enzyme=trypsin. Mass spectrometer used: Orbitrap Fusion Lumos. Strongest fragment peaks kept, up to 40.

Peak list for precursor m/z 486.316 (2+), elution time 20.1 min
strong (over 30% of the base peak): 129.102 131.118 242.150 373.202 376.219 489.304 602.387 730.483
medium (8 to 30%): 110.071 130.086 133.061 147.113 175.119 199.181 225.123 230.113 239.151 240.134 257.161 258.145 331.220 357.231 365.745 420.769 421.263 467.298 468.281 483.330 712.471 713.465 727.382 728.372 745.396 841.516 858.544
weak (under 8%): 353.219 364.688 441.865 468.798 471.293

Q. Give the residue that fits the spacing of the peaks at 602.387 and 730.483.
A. The residue mass of lysine (K) is 128.095, which matches the gap of 128.096.

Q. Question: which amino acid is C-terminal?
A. K, lysine.

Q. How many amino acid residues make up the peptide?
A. 8 amino acid residues.

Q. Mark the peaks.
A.
- 147.113: y1 +K
- 376.219: y3 +TQ
- 489.304: y4 +I
- 602.387: y5 +I
- 730.483: y6 +K
- 365.745: y6^2
- 858.544: y7 +Q
- 242.150: b2 +LQ
- 483.330: b4 +KI
- 129.102: y1-H2O
- 130.086: y1-NH3
- 257.161: y2-H2O
- 258.145: y2-NH3
- 471.293: y4-H2O
- 712.471: y6-H2O
- 357.231: y6-NH3^2
- 841.516: y7-NH3
- 420.769: y7-H2O^2
- 421.263: y7-NH3^2
- 225.123: b2-NH3
- 353.219: b3-NH3
- 230.113: int. TQ

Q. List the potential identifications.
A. LQKIITQK - 0.99

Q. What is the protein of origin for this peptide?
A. RagB/SusD domain protein (Fjoh_4558, A5FB66), residues 435 to 442.

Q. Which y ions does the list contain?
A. y1, y3, y4, y5, y6 and y7.

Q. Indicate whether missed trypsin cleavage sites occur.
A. Missed sites: 1, after K3.